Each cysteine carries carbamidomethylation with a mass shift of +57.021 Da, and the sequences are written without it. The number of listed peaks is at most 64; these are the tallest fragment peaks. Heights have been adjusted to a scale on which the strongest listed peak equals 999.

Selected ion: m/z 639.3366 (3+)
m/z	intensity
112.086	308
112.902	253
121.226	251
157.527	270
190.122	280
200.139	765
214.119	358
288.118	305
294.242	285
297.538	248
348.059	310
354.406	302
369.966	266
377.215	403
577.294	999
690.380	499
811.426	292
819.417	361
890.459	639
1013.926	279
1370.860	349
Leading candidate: GGVLDAIGETIAEIAETTR 0.90
PTMs: none; Chemical formula: C81H138N22O31; Precursor error: -1.0 ppm; Bonds covered: 6 of 18; Measured neutral mass: 1914.988 Da; Termini: one end was not made by the enzyme; Residues whose order the peaks leave open: G1-V3, L4-I11, A15-E16, T17-R19
Ions assigned:
y3	377.215
y5	577.294
y6	690.380
y7	819.417
y8	890.459
b3	214.119
internal-GET	288.118
imm(R-NH3)	112.086

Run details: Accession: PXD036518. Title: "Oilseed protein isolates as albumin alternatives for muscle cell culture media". Sample conditions: organism: Glycine max; material: soybean protein isolate; extract: alkaline extraction, acid precipitation, soluble at pH 7.2, ultrafiltration 3 kDa. Cleavage enzyme: trypsin. Note that the data were acquired on Orbitrap Exploris 480 with HCD fragmentation.